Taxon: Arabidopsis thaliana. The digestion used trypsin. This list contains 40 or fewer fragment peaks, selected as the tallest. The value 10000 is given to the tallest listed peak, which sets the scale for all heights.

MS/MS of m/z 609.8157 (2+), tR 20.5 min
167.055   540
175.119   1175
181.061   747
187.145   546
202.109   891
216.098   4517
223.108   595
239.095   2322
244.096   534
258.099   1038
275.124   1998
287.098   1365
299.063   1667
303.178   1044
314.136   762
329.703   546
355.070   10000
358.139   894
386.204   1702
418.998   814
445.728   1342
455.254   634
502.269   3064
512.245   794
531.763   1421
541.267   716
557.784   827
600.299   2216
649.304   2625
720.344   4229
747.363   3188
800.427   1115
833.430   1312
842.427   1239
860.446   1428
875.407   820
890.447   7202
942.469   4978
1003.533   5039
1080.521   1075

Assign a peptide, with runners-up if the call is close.
SQLGLAHSYSR
Confidence: confident

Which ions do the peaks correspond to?
890.447 is y8; 1003.533 is y9; 216.098 is b2; 720.344 is y6; 502.269 is y9²⁺; 649.304 is y5; 386.204 is b4; 445.728 is y8²⁺; 833.430 is y7; 175.119 is y1; 557.784 is y10-NH3²⁺; 512.245 is y4

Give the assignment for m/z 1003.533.
The m/z 1003.533 peak is y9, meaning the last 9 residues (LGLAHSYSR), charge 1+.

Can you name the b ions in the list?
b2 and b4.

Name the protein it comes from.
Nucleolar protein 56 (AT9943_LOCUS4049, A0A7G2E185), residues 1235 to 1245 (other genes whose proteins hold it: 1).

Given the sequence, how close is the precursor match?
The deviation from the calculated m/z of 609.8149 is +1.3 ppm.